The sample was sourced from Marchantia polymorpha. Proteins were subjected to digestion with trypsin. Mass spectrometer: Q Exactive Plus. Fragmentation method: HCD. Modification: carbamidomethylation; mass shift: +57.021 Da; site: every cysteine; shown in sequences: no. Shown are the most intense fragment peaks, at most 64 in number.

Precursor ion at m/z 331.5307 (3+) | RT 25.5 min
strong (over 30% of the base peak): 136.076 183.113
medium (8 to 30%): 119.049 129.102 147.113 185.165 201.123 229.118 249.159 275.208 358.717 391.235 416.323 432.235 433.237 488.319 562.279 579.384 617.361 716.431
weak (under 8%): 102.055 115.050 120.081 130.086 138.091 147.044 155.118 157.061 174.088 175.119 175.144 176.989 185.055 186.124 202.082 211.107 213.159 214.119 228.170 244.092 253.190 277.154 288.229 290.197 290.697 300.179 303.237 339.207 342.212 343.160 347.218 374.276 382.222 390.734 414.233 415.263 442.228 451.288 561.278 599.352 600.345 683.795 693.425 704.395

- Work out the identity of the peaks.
  102.055 immonium E; 129.102 y1-H2O; 130.086 y1-NH3; 136.076 immonium Y; 147.113 y1; 185.165 int(IV-CO); 186.124 int(NV-CO); 201.123 int(VE-CO); 211.107 int(VE-H2O); 213.159 int(IV); 214.119 int(NV); 228.170 int(VK); 229.118 int(VE); 244.092 int(EN); 249.159 a2; 275.208 y2; 277.154 b2; 300.179 y5-H2O²⁺; 342.212 int(NVK); 343.160 int(VEN); 358.717 y6²⁺; 374.276 y3; 415.263 y7²⁺; 442.228 int(VENV); 488.319 y4; 599.352 y5-H2O; 617.361 y5; 716.431 y6

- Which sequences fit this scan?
  1) YIVENVKK: 99%